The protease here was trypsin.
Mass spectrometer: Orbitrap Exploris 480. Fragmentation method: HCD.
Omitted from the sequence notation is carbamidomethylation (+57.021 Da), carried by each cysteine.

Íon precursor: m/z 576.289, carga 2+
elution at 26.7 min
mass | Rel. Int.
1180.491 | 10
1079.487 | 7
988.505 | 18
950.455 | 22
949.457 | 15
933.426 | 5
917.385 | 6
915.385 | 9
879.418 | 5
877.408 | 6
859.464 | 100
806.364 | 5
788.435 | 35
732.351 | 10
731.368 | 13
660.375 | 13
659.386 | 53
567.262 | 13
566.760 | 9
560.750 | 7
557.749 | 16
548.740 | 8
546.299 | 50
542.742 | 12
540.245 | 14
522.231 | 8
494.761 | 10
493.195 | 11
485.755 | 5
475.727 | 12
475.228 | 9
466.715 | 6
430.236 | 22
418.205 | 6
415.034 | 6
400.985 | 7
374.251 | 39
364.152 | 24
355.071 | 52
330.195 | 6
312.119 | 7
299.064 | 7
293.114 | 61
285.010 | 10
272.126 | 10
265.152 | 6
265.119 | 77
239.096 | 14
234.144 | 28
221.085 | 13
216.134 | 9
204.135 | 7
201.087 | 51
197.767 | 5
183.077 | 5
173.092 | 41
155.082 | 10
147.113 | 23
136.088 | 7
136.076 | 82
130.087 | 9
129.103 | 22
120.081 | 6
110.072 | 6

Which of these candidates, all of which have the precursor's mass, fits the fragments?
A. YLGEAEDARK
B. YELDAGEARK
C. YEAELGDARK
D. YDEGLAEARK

Best fit: C
Matches (b and y ions) = 4 for A, 7 for B, 13 for C and 4 for D.

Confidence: high, 99%
Fragment annotation: y8 = 859.464, Imm-Y = 136.076, a2 = 265.119, b2 = 293.114, y6 = 659.386, int(EA) = 201.087, y5 = 546.299, int(EA-CO) = 173.092, y3 = 374.251, y7 = 788.435, b3 = 364.152, y1 = 147.113, y8²⁺ = 430.236, y1-H2O = 129.103, y9 = 988.505, b4 = 493.195, y9²⁺ = 494.761, y1-NH3 = 130.087, y6²⁺ = 330.195, y9-H2O²⁺ = 485.755, int(EA-H2O) = 183.077